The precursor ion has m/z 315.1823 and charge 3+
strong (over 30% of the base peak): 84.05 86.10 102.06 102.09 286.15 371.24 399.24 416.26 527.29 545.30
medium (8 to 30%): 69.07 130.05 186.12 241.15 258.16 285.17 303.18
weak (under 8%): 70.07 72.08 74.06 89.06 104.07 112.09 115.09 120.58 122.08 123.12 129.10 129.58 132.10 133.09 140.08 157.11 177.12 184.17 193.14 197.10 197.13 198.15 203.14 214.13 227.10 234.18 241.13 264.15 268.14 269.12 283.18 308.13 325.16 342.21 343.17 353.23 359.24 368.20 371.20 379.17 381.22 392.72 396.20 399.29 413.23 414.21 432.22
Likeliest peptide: REIEGRAI
Conf.: confident, 99%
Could also be: -
Chemical formula: C39H70N14O13
Theoretical neutral mass: 942.5247 Da
Mass error: +0.4 ppm
Share of listed intensity explained: 71%
Bond coverage: 6 of 7
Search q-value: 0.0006
From protein: Nucleolin (NCL, P19338)
Residues: 546-553
Species: Homo sapiens
Neutral mass: 942.525 Da
Stretches of unproven order: R1-E2
Labelled peaks: 84.05 Imm-E-H2O; 86.10 Imm-L/I; 102.06 Imm-E; 112.09 Imm-R-NH3; 132.10 y1+; 203.14 y2+; 214.13 int(GR); 258.16 a2+; 264.15 y5-H2O++; 268.14 b2-H2O+; 269.12 b2-NH3+; 285.17 int(GRA); 286.15 b2+; 325.16 int(EGR-H2O); 342.21 y3-NH3+; 343.17 int(EGR); 359.24 y3+; 371.20 b6++; 371.24 a3+; 381.22 b3-H2O+; 399.24 b3+; 414.21 int(EGRA); 416.26 y4+; 527.29 y5-H2O+; 545.30 y5+

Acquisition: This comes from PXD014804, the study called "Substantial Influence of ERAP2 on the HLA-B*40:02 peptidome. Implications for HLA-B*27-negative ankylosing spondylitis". Sample: Homo sapiens. Sample conditions: strain: HMy2.C1R transfected with HLA-B*40:02; material: B lymphoblastoid cells; extract: HLA class I-bound peptides (W6/32 immunoaffinity, acid elution). Protease digestion: not performed. Instrument used: Q Exactive. Fragmentation used: HCD.